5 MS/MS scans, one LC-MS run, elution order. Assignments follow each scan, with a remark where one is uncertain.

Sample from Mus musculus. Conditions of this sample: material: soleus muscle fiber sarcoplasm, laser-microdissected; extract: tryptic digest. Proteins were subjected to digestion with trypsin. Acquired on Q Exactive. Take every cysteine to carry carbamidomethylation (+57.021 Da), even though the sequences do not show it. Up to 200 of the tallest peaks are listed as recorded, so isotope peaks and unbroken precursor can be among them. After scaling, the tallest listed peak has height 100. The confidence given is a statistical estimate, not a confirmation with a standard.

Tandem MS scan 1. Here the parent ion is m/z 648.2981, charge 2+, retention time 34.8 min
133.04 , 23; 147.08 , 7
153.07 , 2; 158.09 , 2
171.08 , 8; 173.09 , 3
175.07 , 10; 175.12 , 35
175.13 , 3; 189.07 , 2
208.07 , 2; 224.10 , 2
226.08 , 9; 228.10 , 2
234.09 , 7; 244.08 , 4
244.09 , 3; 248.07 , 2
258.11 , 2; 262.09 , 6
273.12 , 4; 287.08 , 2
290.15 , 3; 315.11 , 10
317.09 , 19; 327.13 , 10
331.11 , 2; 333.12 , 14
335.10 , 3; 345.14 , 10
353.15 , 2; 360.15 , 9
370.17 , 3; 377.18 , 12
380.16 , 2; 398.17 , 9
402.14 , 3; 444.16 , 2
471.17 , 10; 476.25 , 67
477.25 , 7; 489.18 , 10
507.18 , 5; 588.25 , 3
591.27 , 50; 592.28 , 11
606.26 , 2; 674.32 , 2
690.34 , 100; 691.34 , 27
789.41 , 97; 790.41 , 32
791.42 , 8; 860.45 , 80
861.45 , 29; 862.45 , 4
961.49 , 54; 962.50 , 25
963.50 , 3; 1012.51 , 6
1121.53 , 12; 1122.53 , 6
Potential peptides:
  SSCTAVVDVSDR | high
Annotated peaks: 175.12: y1, 290.15: y2, 377.18: y3, 476.25: y4, 591.27: y5, 690.34: y6, 789.41: y7, 860.45: y8, 961.49: y9, 1121.53: y10, 175.07: b2, 335.10: b3, 507.18: b5, 606.26: b6, 158.09: y1-NH3, 273.12: y2-NH3, 360.15: y3-NH3, 317.09: b3-H2O, 489.18: b5-H2O, 588.25: b6-H2O, 147.08: a2, 173.09: TA internal, 234.09: CT-CO internal, 244.08: CT-H2O internal, 248.07: SC internal, 262.09: CT internal, 315.11: CTA-H2O internal, 333.12: CTA internal, 133.04: imm. C(cam), 477.25: y4 isotope, 592.28: y5 isotope, 691.34: y6 isotope, 790.41: y7 isotope, 791.42: y7 2nd isotope, 861.45: y8 isotope, 862.45: y8 2nd isotope, 962.50: y9 isotope, 963.50: y9 2nd isotope, 1122.53: y10 isotope

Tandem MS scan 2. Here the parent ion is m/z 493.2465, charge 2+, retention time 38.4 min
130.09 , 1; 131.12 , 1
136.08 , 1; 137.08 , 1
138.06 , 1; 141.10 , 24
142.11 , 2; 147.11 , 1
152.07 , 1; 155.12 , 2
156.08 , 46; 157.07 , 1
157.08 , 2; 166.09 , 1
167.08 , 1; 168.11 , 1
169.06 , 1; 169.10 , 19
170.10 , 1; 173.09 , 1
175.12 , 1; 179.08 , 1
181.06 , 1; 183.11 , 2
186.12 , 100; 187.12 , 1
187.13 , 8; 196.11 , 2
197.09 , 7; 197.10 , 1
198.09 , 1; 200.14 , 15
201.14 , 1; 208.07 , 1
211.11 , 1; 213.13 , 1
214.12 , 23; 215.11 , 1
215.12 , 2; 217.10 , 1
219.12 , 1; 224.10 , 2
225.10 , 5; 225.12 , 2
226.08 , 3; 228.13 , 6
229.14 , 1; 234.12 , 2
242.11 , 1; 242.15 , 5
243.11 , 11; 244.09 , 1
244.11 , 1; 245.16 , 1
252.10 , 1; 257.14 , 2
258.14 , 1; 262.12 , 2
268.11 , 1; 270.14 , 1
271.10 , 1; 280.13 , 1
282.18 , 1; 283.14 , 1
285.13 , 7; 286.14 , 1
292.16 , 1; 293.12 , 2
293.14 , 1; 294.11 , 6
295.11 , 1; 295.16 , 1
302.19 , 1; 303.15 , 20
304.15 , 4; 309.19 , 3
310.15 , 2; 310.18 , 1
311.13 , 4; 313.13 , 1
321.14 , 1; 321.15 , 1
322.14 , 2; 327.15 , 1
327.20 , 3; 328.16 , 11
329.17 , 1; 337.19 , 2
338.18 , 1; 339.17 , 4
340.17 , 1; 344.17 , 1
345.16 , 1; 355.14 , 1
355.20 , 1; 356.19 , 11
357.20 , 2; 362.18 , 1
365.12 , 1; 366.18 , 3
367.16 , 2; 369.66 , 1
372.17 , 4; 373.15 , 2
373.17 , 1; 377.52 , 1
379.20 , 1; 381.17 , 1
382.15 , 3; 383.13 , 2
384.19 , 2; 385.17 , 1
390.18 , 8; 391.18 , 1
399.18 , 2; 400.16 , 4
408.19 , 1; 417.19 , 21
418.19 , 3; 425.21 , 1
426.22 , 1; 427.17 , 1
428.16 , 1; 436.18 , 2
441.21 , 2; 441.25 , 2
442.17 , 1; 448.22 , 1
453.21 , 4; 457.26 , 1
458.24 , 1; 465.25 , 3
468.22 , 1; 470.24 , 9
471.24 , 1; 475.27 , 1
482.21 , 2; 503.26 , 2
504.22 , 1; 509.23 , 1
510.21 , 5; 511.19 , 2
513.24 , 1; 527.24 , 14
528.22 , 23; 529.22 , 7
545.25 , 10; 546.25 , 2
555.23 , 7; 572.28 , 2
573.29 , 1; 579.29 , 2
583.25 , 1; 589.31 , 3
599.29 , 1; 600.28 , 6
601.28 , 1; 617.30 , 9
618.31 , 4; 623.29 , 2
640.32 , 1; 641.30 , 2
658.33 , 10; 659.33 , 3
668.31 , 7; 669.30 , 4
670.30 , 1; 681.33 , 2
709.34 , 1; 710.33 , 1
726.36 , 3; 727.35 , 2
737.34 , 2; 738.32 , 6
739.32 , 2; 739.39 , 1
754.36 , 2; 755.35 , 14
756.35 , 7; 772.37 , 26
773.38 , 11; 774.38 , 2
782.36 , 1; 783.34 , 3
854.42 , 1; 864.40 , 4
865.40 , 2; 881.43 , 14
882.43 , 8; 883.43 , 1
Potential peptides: unidentified

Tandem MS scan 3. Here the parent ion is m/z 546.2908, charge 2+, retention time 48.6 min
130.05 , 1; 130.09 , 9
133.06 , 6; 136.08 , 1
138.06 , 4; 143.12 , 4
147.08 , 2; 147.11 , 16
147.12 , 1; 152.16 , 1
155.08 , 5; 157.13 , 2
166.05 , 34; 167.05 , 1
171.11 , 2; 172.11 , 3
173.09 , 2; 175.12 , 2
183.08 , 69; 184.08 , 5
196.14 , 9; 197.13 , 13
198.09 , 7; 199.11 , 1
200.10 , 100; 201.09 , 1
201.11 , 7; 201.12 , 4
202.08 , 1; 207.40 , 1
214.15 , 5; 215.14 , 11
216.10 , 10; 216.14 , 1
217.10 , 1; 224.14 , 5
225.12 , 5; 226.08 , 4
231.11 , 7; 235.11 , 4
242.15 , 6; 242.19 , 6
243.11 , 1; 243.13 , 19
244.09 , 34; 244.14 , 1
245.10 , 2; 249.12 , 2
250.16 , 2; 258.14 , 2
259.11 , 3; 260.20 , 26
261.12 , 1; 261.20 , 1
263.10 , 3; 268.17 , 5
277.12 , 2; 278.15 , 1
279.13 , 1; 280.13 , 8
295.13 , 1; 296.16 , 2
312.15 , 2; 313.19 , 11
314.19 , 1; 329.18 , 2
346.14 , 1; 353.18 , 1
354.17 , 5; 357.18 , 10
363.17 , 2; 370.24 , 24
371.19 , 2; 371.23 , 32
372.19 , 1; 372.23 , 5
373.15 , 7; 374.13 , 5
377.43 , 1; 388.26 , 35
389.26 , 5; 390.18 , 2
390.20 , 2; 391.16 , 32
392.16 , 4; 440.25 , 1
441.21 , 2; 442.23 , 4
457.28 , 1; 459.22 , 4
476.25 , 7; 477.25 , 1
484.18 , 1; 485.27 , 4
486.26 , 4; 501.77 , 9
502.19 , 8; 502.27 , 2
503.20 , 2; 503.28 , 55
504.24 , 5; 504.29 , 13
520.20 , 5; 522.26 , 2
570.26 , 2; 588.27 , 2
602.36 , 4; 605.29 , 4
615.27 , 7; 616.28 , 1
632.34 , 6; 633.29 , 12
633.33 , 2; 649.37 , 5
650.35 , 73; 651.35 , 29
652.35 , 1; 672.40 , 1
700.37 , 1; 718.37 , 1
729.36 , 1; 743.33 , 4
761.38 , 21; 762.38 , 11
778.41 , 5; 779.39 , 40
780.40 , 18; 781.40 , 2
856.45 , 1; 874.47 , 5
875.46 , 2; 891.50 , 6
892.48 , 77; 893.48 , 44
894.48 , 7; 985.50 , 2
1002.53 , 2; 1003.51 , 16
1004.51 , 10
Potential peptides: not identified

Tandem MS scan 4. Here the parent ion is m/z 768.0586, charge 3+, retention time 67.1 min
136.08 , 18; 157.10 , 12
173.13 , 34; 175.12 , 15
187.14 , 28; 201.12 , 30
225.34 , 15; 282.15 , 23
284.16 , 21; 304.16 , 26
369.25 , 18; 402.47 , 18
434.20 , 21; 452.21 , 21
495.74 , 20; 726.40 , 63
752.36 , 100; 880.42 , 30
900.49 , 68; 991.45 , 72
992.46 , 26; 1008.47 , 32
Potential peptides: no peptide assigned

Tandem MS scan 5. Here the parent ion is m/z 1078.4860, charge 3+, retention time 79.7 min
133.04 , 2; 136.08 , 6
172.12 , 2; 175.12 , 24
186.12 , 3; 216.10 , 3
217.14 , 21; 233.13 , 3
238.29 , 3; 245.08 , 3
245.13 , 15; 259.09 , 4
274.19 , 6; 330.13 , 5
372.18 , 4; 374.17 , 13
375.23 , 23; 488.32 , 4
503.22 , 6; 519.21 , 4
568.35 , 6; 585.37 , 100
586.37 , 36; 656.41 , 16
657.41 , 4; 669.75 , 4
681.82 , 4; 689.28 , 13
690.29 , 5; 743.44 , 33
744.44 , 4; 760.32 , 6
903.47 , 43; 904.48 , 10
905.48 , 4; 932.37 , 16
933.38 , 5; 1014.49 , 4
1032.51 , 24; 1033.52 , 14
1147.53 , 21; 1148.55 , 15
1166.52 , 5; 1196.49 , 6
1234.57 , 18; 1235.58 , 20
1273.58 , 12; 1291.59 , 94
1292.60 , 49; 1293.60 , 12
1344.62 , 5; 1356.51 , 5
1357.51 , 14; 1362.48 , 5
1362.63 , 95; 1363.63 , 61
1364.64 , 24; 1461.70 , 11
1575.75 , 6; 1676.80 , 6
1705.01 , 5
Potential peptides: no reliable match